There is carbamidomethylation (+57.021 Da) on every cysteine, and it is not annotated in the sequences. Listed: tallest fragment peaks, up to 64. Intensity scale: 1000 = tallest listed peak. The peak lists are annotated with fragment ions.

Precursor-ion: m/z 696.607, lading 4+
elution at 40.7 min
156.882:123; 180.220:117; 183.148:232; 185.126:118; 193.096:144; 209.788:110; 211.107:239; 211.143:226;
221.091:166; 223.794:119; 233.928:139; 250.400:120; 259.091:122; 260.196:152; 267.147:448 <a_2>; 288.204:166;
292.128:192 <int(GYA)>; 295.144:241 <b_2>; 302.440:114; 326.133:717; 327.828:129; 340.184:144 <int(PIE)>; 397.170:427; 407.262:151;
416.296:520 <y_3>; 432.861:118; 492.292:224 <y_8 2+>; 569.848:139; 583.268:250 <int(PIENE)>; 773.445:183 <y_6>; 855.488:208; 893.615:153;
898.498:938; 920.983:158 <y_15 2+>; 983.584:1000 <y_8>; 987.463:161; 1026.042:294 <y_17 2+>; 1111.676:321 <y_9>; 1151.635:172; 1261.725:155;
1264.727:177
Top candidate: FFGYAFPIENEEEVKPIIEDLRK
Estimated confidence: good
PTMs: none
Molecular formula: C131H195N29O38
Monoisotopic mass: 2782.4218 Da
Intensity explained: 40%
Protein match: Impact N-terminal domain-containing protein (Fjoh_0003, A5FP26)
Precursor neutral mass: 2782.399 Da

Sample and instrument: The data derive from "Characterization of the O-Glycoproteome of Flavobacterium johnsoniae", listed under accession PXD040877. The sample was sourced from Flavobacterium johnsoniae UW101. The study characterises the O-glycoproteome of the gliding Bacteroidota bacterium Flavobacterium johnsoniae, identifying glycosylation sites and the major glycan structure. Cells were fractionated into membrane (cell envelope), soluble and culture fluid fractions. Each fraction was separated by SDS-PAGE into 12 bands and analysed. Digestion protease: trypsin. Mass spectrometer: Orbitrap Fusion Lumos.